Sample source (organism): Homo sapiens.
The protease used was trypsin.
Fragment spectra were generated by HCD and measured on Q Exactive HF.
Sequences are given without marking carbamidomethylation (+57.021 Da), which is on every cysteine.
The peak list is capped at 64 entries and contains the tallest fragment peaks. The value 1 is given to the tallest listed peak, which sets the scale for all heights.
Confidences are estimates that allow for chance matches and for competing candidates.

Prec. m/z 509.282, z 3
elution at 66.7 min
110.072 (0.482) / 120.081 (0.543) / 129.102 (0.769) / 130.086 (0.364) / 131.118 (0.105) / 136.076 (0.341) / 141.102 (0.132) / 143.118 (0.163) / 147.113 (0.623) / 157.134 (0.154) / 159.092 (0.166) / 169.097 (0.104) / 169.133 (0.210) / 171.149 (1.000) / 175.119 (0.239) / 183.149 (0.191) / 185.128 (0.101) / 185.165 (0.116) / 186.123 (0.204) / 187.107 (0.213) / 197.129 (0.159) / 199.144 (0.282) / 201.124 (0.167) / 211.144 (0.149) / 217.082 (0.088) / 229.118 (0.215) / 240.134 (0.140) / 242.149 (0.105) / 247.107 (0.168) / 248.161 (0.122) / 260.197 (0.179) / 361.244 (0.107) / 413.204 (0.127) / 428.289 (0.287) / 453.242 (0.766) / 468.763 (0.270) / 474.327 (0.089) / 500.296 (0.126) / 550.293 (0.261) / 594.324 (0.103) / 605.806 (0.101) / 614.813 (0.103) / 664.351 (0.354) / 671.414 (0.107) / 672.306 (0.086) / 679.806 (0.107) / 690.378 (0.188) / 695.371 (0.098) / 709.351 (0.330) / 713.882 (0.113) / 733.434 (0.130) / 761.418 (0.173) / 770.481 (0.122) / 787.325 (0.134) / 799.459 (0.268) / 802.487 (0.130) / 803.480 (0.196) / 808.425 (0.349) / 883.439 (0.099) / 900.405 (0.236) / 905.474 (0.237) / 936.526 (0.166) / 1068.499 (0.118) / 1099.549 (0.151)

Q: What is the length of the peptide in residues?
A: Length: 13 residues.

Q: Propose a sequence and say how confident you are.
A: VVVEYHEELPALK, high

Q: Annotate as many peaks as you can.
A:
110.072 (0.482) H immonium / 120.081 (0.543) ? / 129.102 (0.769) y1-H2O / 130.086 (0.364) y1-NH3 / 131.118 (0.105) ? / 136.076 (0.341) Y immonium / 141.102 (0.132) ? / 143.118 (0.163) ? / 147.113 (0.623) y1 / 157.134 (0.154) ? / 159.092 (0.166) ? / 169.097 (0.104) ? / 169.133 (0.210) ? / 171.149 (1.000) a2 / 175.119 (0.239) ? / 183.149 (0.191) ? / 185.128 (0.101) ? / 185.165 (0.116) ? / 186.123 (0.204) ? / 187.107 (0.213) ? / 197.129 (0.159) ? / 199.144 (0.282) b2 / 201.124 (0.167) ? / 211.144 (0.149) ? / 217.082 (0.088) ? / 229.118 (0.215) ? / 240.134 (0.140) ? / 242.149 (0.105) ? / 247.107 (0.168) ? / 248.161 (0.122) ? / 260.197 (0.179) y2 / 361.244 (0.107) ? / 413.204 (0.127) ? / 428.289 (0.287) y4 / 453.242 (0.766) ? / 468.763 (0.270) y8++ / 474.327 (0.089) ? / 500.296 (0.126) ? / 550.293 (0.261) y9++ / 594.324 (0.103) ? / 605.806 (0.101) y10-H2O++ / 614.813 (0.103) y10++ / 664.351 (0.354) y11++ / 671.414 (0.107) ? / 672.306 (0.086) ? / 679.806 (0.107) ? / 690.378 (0.188) ? / 695.371 (0.098) ? / 709.351 (0.330) ? / 713.882 (0.113) y12++ / 733.434 (0.130) ? / 761.418 (0.173) ? / 770.481 (0.122) ? / 787.325 (0.134) ? / 799.459 (0.268) y7 / 802.487 (0.130) ? / 803.480 (0.196) ? / 808.425 (0.349) ? / 883.439 (0.099) ? / 900.405 (0.236) ? / 905.474 (0.237) ? / 936.526 (0.166) y8 / 1068.499 (0.118) ? / 1099.549 (0.151) ?

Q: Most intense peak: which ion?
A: m/z 171.149 is identified as a2, representing the first 2 residues (VV), charge 1+, minus CO.

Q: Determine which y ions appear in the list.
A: y1, y2, y4, y7, y8, y9, y10, y11 and y12.